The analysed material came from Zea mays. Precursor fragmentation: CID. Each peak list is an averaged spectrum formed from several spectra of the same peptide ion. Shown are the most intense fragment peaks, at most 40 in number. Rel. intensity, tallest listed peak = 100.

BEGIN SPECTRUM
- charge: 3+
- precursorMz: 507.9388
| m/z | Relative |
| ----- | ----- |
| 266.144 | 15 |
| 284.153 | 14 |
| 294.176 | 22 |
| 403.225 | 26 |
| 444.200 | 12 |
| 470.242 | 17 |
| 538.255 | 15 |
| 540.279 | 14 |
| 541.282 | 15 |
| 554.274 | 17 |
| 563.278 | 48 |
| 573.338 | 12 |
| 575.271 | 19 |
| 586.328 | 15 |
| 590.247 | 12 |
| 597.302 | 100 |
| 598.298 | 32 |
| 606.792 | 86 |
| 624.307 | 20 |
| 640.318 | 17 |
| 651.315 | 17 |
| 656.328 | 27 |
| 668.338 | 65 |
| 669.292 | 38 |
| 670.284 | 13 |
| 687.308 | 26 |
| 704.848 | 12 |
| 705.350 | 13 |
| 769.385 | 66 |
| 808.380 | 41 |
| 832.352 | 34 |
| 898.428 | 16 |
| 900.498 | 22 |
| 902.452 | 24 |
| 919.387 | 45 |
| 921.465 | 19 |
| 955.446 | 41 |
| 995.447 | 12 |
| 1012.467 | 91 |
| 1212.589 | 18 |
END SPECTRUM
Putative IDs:
1. LPVSLGGETAGHVER [0.99]
Bond coverage: 12 of 14
Residues the ladder does not order: V13-R15
Annotation: y3 at 403.225, y4 at 540.279, y5 at 597.302, y6 at 668.338, y7 at 769.385, y8 at 898.428, y9 at 955.446, y10 at 1012.467, y11++ at 563.278, y12 at 1212.589, y12++ at 606.792, y13++ at 656.328, y14++ at 704.848, y14+++ at 470.242, y6-NH3 at 651.315, y10-NH3 at 995.447, y11-H2O++ at 554.274, internal-PVS-H2O at 266.144, internal-PVS at 284.153, y5 M+1 at 598.298, y14++ M+1 at 705.350